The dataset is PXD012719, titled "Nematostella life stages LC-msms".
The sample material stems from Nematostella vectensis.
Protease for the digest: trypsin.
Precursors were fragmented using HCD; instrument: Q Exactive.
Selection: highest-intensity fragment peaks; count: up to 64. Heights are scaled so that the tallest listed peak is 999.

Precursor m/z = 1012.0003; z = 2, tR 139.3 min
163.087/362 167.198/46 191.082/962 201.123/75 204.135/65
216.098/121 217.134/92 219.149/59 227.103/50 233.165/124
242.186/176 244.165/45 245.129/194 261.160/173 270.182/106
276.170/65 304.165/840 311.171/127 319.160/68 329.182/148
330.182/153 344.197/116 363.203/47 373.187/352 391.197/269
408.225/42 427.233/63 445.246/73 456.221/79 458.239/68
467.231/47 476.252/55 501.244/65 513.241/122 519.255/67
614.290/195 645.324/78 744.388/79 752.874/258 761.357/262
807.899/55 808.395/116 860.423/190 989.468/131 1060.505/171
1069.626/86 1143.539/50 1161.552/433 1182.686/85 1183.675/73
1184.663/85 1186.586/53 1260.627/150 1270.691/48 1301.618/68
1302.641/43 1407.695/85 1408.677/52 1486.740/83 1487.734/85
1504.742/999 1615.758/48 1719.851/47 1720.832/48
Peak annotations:
204.135 → y2
319.160 → y3
456.221 → y4
513.241 → y5
614.290 → y6
761.357 → y7
860.423 → y8
989.468 → y9
1060.505 → y10
1161.552 → y11
1260.627 → y12
1407.695 → y13
1504.742 → y14
752.874 → y14^2+
191.082 → b1
304.165 → b2
391.197 → b3
519.255 → b4
1143.539 → y11-H2O
1486.740 → y14-H2O
807.899 → y15-H2O^2+
808.395 → y15-NH3^2+
373.187 → b3-H2O
501.244 → b4-H2O
163.087 → a1
276.170 → a2
363.203 → a3
201.123 → int. LS
216.098 → int. SQ
217.134 → int. PF-CO
245.129 → int. PF
311.171 → int. LSQ-H2O
329.182 → int. LSQ
344.197 → int. PFV
445.246 → int. PFVT
645.324 → int. PFVTAE
1487.734 → y14-H2O iso1
Call: (+43.01)-FLSQPFVTAEVFTGHDGK
Assignment confidence: strong
Close rivals: -
Modifications: carbamylation on the N-terminus
Elemental formula: C93H135N23O28
Calculated monoisotopic mass: 2021.9847 Da
Share of listed intensity explained: 79%
Bonds covered: 16 of 17
From protein: ATP synthase subunit beta (NEMVEDRAFT_v1g230667, A7SPP0)
Protein's organism: Nematostella vectensis